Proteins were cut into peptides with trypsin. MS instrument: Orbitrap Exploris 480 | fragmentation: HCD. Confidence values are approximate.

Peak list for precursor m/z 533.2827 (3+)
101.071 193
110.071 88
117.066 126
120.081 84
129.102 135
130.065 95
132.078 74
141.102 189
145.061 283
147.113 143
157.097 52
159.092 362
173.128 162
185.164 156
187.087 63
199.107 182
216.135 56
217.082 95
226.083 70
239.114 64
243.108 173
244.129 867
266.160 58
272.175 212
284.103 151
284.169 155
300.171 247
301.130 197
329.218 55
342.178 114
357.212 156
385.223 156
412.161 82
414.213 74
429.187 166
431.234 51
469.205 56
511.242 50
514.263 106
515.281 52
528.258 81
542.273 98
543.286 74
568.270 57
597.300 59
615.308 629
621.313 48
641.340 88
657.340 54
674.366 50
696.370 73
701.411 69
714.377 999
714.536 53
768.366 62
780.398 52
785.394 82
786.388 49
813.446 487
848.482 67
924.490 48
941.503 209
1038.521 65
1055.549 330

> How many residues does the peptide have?
14 residues long.

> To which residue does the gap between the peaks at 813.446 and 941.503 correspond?
Peak-to-peak difference 128.057; matches glutamine (Q), residue mass 128.059.

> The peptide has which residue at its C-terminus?
Lysine, i.e. K.

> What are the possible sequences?
#1 SGVLWNQVVTETHK (prob. 99%)

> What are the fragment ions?
y6+	714.377
b3+	244.129
y5+	615.308
y7+	813.446
Imm-W	159.092
y9+	1055.549
b2+	145.061
int LW	300.171
int LW-CO	272.175
y8+	941.503
int WN	301.130
Imm-Q	101.071
int NQ	243.108
int WNQ	429.187
y3+	385.223
b4+	357.212
y2+	284.169
y1+	147.113
y1-H2O+	129.102
a2+	117.066
int NQV	342.178
y4+	514.263
int LWNQ	542.273
Imm-H	110.071
b7+	785.394
int WNQV	528.258
b5+	543.286
int LWN	414.213
y6-H2O+	696.370
y9-NH3+	1038.521
int TH	239.114
b7-NH3+	768.366
y5-H2O+	597.300
y2-H2O+	266.160
a3+	216.135
int TETH	469.205
a4+	329.218
b6+	657.340
int GV	157.097
y10++	621.313